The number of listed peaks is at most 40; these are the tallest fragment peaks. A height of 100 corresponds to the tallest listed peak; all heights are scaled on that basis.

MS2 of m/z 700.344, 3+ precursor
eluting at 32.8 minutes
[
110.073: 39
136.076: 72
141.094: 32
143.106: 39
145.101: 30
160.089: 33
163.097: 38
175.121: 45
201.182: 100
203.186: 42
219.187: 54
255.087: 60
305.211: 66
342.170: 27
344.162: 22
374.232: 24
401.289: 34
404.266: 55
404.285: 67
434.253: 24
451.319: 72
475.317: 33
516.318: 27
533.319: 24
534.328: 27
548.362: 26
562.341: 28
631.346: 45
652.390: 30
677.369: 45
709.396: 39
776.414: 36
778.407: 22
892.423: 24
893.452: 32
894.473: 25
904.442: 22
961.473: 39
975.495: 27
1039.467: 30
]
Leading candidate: [iTRAQ8plex]-VENQEGVM[Oxidation]NFDDILR (high, 98%)
Measured neutral mass: 2098.010 Da
Residues whose order the peaks leave open: N3-E5
Fragment assignments: 175.12 [y1] | 305.21 [intact tag] | 401.29 [y3] | 404.29 [b1] | 516.32 [y4] | 533.32 [b2] | 631.35 [y5] | 778.41 [y6] | 892.42 [y7] | 904.44 [b5] | 961.47 [b6] | 975.50 [y8-CH4SO] | 1039.47 [y8]

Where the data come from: The sample under study is from Arachis hypogaea. Conditions of this sample: run type: fraction series; material: shell; extract: high-pH reversed-phase peptide fraction; itraq channels: mixed treatment conditions. Proteolysis: trypsin. Instrument used: TripleTOF 5600.